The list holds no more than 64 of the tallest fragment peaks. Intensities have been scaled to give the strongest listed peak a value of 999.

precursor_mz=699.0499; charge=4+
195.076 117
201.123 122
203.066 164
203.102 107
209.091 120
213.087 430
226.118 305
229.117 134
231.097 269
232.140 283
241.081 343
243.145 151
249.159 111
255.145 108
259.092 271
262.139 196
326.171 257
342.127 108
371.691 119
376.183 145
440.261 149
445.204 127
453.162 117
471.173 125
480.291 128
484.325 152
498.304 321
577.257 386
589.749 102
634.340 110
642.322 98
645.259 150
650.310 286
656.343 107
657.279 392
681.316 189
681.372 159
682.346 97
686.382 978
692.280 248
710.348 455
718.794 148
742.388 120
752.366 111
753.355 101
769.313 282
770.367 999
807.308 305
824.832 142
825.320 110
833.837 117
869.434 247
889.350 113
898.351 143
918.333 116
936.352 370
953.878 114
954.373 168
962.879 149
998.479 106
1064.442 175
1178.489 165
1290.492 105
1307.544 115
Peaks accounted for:
| m/z | ion |
|---|---|
| 262.139 | y2 +DK |
| 376.183 | y3 +N |
| 577.257 | y5 +SN |
| 692.280 | y6 +D |
| 807.308 | y7 +D |
| 936.352 | y8 +E |
| 1064.442 | y9 +K |
| 1178.489 | y10 +N |
| 589.749 | y10^2+ |
| 1307.544 | y11 +E |
| 718.794 | y12^2+ +E |
| 769.313 | y13^2+ +T |
| 833.837 | y14^2+ +E |
| 898.351 | y15^2+ +E |
| 962.879 | y16^2+ +E |
| 203.066 | b2 +SD |
| 445.204 | b4 +NK |
| 657.279 | b6 +PD |
| 770.367 | b7 +I |
| 869.434 | b8 +V |
| 998.479 | b9 +E |
| 918.333 | y8-H2O |
| 1290.492 | y11-NH3 |
| 645.259 | y11-H2O^2+ |
| 824.832 | y14-H2O^2+ |
| 825.320 | y14-NH3^2+ |
| 889.350 | y15-H2O^2+ |
| 953.878 | y16-H2O^2+ |
| 954.373 | y16-NH3^2+ |
| 201.123 | internal-DI-CO |
| 203.102 | internal-ET-CO |
| 213.087 | internal-PD |
| 229.117 | internal-DI |
| 231.097 | internal-ET |
| 241.081 | internal-EE-H2O |
| 243.145 | internal-NK |
| 259.092 | internal-EE |
| 326.171 | internal-PDI |
Possible peptides:
1. SDNKPDIVEEETEENKEDDSNNDK (99%)
PTMs: none | Calculated monoisotopic mass: 2792.1744 Da | Mass error: -1.4 ppm | Explained intensity: 62% | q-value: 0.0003 | Source protein: Serine/threonine-protein kinase HRK1 (HRK1, Q08732) | Position in protein: 503-526 | Neutral mass: 2792.170 Da | Residues the ladder does not order: S1-D2, N3-K4, P5-D6, S20-N21, D23-K24

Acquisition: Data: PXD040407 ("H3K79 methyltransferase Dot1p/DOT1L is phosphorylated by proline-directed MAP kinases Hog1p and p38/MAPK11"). The sample was obtained from Saccharomyces cerevisiae. Sample details: material: purified Dot1p protein (gel band). The digest was prepared with trypsin. Data were collected on Q Exactive HF.